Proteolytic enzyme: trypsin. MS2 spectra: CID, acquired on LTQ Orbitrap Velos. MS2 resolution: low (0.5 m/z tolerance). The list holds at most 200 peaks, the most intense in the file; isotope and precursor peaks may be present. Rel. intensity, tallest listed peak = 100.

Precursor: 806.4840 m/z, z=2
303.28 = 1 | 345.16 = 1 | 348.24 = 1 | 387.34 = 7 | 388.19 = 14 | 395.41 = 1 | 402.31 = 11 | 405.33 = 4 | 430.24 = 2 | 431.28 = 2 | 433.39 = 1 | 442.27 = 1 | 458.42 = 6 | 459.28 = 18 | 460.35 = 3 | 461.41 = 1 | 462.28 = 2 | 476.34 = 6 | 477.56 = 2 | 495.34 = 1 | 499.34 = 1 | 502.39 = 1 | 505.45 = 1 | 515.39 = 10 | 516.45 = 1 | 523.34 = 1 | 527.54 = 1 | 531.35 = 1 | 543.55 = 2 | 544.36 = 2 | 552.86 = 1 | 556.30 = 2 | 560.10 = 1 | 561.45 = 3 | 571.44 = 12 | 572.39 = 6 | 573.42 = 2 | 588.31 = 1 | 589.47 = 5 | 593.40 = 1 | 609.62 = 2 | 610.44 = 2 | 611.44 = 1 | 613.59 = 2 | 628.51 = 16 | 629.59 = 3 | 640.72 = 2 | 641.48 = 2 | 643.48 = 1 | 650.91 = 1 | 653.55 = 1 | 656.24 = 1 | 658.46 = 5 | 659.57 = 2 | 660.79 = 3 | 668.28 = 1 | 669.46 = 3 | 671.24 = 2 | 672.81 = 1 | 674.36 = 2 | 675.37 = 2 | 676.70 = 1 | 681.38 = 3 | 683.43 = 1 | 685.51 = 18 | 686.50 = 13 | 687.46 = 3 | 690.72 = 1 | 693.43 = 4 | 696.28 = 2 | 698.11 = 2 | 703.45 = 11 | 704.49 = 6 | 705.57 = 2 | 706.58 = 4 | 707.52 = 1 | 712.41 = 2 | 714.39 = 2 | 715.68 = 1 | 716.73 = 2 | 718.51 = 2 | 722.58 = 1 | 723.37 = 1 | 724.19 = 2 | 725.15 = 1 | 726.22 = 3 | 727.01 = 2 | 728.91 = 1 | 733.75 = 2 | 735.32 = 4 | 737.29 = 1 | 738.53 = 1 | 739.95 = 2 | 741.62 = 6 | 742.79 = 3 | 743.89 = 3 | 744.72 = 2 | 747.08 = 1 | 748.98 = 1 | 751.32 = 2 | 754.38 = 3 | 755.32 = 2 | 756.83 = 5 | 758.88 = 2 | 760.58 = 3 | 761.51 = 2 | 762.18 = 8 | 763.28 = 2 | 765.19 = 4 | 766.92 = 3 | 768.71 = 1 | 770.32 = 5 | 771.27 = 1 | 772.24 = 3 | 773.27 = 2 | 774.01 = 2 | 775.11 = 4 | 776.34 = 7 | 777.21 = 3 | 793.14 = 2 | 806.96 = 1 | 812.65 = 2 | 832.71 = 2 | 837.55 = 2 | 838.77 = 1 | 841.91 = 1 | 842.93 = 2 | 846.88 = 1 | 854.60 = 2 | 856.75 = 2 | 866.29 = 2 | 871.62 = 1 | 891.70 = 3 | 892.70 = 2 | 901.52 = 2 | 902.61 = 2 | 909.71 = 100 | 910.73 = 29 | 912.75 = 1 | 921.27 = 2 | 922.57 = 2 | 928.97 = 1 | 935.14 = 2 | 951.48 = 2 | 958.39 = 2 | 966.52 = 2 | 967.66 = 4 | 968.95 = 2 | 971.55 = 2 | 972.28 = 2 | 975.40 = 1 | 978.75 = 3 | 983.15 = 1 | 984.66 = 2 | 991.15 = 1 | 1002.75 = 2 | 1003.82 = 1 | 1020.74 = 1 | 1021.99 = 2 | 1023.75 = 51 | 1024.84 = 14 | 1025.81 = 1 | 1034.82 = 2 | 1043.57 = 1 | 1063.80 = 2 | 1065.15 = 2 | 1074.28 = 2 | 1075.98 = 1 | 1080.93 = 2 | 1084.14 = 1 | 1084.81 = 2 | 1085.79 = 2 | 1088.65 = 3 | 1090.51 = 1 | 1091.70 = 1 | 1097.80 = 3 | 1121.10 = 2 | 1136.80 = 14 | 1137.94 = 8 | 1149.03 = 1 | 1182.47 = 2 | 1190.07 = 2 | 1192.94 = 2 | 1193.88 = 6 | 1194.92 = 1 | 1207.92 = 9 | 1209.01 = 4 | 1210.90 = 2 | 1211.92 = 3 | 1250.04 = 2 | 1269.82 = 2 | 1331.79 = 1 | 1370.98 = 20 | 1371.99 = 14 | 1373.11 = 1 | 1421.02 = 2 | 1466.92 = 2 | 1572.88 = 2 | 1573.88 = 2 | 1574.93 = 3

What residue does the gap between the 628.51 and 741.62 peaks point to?
It works out to 113.11, which fits leucine or isoleucine (L/I) (residue mass 113.08).

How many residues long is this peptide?
Residues: 15.

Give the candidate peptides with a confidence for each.
QIYALNPALLLGGIR, probability 99%

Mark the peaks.
b3-H2O 387.34
b3-NH3 388.19
y4 402.31
b3 405.33
b4-H2O 458.42
b4-NH3 459.28
b4-NH3 M+1 460.35
b4 476.34
y5 515.39
y5 M+1 516.45
a5 561.45
b5-H2O 571.44
b5 589.47
y6-H2O 610.44
y6 628.51
y6 M+1 629.59
b6-H2O 685.51
b6 703.45
b6 M+1 704.49
y7 741.62
y7 M+1 742.79
y8 812.65
y9-H2O 891.70
y9-H2O M+1 892.70
y9 909.71
y9 M+1 910.73
b9-NH3 967.66
y10 1023.75
y10 M+1 1024.84
b10 1097.80
y11 1136.80
y11 M+1 1137.94
y12 1207.92
y12 M+1 1209.01
y13 1370.98
y13 M+1 1371.99